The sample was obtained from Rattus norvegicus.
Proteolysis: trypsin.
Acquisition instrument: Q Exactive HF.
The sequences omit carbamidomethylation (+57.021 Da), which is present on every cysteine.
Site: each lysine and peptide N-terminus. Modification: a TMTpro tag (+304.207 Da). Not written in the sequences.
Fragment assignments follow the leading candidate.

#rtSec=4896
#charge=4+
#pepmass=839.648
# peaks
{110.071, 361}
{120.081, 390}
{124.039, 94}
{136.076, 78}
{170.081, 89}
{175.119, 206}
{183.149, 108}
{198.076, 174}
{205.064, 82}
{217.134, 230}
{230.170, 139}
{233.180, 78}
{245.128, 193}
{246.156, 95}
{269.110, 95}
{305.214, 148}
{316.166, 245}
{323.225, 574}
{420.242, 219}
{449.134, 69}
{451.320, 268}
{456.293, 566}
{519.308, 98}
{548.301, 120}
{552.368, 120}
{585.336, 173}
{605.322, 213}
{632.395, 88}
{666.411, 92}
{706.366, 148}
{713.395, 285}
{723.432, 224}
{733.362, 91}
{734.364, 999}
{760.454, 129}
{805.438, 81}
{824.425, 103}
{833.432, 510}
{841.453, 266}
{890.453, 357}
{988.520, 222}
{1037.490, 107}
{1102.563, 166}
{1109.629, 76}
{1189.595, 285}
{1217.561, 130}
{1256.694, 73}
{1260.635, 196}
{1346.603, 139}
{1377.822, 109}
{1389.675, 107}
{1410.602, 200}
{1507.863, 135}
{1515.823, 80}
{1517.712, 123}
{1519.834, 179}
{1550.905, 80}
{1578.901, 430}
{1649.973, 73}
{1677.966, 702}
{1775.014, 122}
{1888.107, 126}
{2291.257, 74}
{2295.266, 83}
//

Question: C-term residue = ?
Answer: The residue is arginine (R).

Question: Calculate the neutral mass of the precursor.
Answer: By the relation M = (m/z − 1.00728) × 4, M is 3354.563 Da.

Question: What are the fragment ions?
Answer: 175.119 y1 +R, 246.156 y2 +A, 456.293 y4 +PI, 585.336 y5 +E, 713.395 y6 +Q, 841.453 y7 +Q, 988.520 y8 +F, 1102.563 y9 +N, 1189.595 y10 +S, 1260.635 y11 +A, 1389.675 y12 +E, 420.242 b1 +D, 548.301 b2 +Q, 605.322 b3 +G, 734.364 b4 +E, 833.432 b5 +V, 890.453 b6 +G, 1037.490 b7 +M(+15.99), 1410.602 b10 +EDE, 824.425 y7-NH3, 1217.561 b9-CH4SO, 1346.603 b10-CH4SO, 706.366 a4, 805.438 a5, 205.064 int. GM(+15.99), 217.134 int. PF-CO, 245.128 int. PF, 316.166 int. PFA, 449.134 int. GM(+15.99)ED, 120.081 immonium F, 305.214 whole tag

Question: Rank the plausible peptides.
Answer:
1. DQGEVGM(+15.99)EDEPFALGAEASNFQQEPIAR [0.99]

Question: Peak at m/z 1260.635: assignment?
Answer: m/z: 1260.635 | Ion: y11 | Description: the last 11 residues (ASNFQQEPIAR), charge 1+

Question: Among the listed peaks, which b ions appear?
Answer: b1, b2, b3, b4, b5, b6, b7 and b10.